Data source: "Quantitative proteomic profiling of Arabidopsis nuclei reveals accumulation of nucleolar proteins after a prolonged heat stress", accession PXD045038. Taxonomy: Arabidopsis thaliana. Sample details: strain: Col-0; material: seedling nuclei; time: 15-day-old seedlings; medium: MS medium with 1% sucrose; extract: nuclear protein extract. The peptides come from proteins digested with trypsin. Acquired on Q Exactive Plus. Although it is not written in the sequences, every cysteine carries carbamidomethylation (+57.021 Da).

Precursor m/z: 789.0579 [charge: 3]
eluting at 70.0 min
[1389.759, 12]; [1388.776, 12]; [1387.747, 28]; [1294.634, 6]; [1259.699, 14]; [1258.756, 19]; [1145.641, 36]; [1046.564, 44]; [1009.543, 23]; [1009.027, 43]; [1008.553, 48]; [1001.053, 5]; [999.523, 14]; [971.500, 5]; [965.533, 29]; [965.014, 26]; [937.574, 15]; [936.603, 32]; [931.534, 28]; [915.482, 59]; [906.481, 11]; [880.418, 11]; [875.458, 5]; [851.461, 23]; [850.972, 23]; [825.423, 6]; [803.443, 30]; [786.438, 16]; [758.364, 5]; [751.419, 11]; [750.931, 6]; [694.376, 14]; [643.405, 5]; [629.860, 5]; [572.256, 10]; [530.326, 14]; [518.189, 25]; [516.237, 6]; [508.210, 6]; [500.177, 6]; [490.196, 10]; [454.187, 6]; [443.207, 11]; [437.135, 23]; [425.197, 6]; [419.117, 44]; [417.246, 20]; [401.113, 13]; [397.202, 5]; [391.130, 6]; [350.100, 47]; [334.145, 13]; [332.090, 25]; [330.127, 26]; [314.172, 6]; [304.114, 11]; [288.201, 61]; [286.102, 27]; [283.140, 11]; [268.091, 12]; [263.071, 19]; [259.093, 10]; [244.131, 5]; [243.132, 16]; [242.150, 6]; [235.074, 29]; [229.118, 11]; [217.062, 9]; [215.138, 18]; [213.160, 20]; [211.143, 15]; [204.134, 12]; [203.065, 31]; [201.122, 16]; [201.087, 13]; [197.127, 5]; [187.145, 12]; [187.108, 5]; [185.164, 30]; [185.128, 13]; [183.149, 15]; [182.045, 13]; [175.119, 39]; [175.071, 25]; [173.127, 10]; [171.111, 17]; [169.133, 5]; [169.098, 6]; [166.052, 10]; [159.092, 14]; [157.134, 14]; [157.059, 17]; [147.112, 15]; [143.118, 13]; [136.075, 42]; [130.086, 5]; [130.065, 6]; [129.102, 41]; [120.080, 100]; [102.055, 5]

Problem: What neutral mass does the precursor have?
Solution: First m/z − 1.00728, then × 3: 2364.152 Da.

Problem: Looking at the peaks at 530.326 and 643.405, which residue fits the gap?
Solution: Here the gap is 113.079, a match for leucine or isoleucine (L/I) with its residue mass of 113.084.

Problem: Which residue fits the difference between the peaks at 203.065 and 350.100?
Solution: For a gap of 147.035, the match is methionine (M) with oxidation, with residue mass 147.035.

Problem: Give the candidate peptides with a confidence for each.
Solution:
1. SDM(+15.99)SVEEAIELVDKCILEIR (prob. 0.99)

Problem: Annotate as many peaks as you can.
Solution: y1 = 175.119, y2 = 288.201, y3 = 417.246, y4 = 530.326, y5 = 643.405, y6 = 803.443, y7 = 931.534, y8 = 1046.564, y9 = 1145.641, y10^2+ = 629.860, y11 = 1387.747, y11^2+ = 694.376, y12^2+ = 750.931, y13^2+ = 786.438, y14^2+ = 850.972, y15^2+ = 915.482, y16^2+ = 965.014, y17^2+ = 1008.553, b2 = 203.065, b3 = 350.100, b4 = 437.135, y15-H2O^2+ = 906.481, y17-H2O^2+ = 999.523, b3-CH4SO = 286.102, b3-H2O = 332.090, b4-H2O = 419.117, b5-H2O = 518.189, a2 = 175.071, AI-CO internal = 157.134, SV-H2O internal = 169.098, AI internal = 185.128, LV-CO internal = 185.164, SV internal = 187.108, EA internal = 201.087, VE-CO internal = 201.122, LV internal = 213.160, IE-CO internal = 215.138, M(+15.99)S-H2O internal = 217.062, VE internal = 229.118, M(+15.99)S internal = 235.074, IE internal = 243.132, EE internal = 259.093, DM(+15.99) internal = 263.071, EAI internal = 314.172, EEA internal = 330.127, imm(E) = 102.055

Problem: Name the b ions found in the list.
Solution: b2, b3 and b4.